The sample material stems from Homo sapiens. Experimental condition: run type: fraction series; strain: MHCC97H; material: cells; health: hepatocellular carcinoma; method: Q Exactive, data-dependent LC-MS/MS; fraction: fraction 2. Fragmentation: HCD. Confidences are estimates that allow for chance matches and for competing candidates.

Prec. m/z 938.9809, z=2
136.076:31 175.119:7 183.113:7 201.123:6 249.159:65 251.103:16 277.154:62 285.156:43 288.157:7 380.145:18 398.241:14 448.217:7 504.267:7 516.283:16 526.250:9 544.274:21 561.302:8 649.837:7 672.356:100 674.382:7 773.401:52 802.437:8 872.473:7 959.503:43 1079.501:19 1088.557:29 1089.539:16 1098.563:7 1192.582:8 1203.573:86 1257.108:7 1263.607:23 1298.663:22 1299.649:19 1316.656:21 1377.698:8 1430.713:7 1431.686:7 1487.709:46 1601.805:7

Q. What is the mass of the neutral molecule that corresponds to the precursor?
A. The expression (m/z − 1.00728) × 2 evaluates to 1875.947 Da.

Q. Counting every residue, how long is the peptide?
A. 17 amino acid residues.

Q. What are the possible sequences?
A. LYIGNLN(deam)ESVTPADLEK (99%)

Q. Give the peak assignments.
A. 672.356 (y6), 1203.573 (y11), 249.159 (a2), 277.154 (b2), 773.401 (y7), 1487.709 (y14), 285.156 (int IGN), 959.503 (y9), 136.076 (Imm-Y), 1316.656 (y12), 544.274 (b5-NH3), 398.241 (int IGNL), 526.250 (int PADLE), 561.302 (b5), 872.473 (y8), 674.382 (b6), 504.267 (y4), 448.217 (int YIGN), 183.113 (int VT-H2O), 1601.805 (b15), 288.157 (int SVT), 201.123 (int VT)

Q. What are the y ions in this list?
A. y4, y6, y7, y8, y9, y11, y12 and y14.